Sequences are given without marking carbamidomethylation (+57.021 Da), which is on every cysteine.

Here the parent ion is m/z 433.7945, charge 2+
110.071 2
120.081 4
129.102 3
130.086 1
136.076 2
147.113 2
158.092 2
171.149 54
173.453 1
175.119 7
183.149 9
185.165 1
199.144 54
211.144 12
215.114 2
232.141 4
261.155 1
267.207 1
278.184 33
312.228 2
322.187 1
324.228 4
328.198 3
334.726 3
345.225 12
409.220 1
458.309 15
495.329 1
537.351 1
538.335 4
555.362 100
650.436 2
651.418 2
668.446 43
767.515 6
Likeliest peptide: VVLPLIGR [99%]
Modifications: none
Chemical formula: C41H75N11O9
Theoretical neutral mass: 865.5749 Da
Precursor mass error: -0.5 ppm
Matched intensity: 93%
Order taken from the database: none
Peak annotations: {"158.092": "y1-NH3", "171.149": "a2", "175.119": "y1", "183.149": "internal-LP-CO", "199.144": "b2", "211.144": "internal-LP", "215.114": "y2-NH3", "232.141": "y2", "278.184": "y5 2+", "312.228": "b3", "324.228": "internal-LPL", "328.198": "y3-NH3", "334.726": "y6 2+", "345.225": "y3", "458.309": "y4", "538.335": "y5-NH3", "555.362": "y5", "651.418": "y6-NH3", "668.446": "y6", "767.515": "y7"}

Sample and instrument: Species in the dataset: Sulfurospirillum multivorans and Sulfurospirillum cavolei NBRC 109482. Proteomics of Sulfurospirillum multivorans and Sulfurospirillum cavolei to study fermentative hydrogen production. Cells were grown on pyruvate alone (fermentation) or pyruvate with fumarate as electron acceptor (respiration), and their proteomes were compared to identify the hydrogenase and enzymes involved in fermentation. Sample conditions: material: cells; extract: crude extract, short SDS gel cleanup. Protease: trypsin. Measured on Orbitrap Fusion (HCD).